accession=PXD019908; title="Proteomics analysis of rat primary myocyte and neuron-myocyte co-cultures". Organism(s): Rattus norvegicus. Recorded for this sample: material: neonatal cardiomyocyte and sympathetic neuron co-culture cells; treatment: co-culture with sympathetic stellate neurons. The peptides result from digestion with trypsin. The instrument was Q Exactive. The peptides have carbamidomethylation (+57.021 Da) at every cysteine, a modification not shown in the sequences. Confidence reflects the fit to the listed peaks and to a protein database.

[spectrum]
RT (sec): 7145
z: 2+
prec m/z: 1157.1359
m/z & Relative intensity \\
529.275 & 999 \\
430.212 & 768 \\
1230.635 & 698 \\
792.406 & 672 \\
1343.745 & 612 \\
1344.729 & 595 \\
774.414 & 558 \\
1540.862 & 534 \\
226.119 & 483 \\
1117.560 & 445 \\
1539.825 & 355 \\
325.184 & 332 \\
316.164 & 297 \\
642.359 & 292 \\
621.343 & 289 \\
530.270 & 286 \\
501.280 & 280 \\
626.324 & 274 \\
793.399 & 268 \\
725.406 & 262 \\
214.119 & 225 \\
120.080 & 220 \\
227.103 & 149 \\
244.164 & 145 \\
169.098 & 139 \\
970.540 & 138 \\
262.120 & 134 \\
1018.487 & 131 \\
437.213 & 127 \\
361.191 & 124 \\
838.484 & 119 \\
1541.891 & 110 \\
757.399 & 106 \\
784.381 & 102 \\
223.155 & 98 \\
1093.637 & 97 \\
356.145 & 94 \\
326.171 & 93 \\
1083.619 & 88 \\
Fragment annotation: y7+ at 774.41, y9+ at 970.54, y10+ at 1083.62, b4+ at 437.21, b6+ at 621.34, b8+ at 792.41, b10+ at 1018.49, b11+ at 1117.56, b12+ at 1230.64, b13+ at 1343.75, b15+ at 1539.83, y7-NH3+ at 757.40, a2+ at 223.16, int(PAF) at 316.16, int(PEV) at 326.17, int(PAFNV) at 529.28, int(PAFNVI) at 642.36, immonium F at 120.08
Leading candidate: HIADLAGNPEVILPVPAFNVIN 0.90
Mods: none
Calculated mass: 2312.2529 Da
Intensity explained: 53%
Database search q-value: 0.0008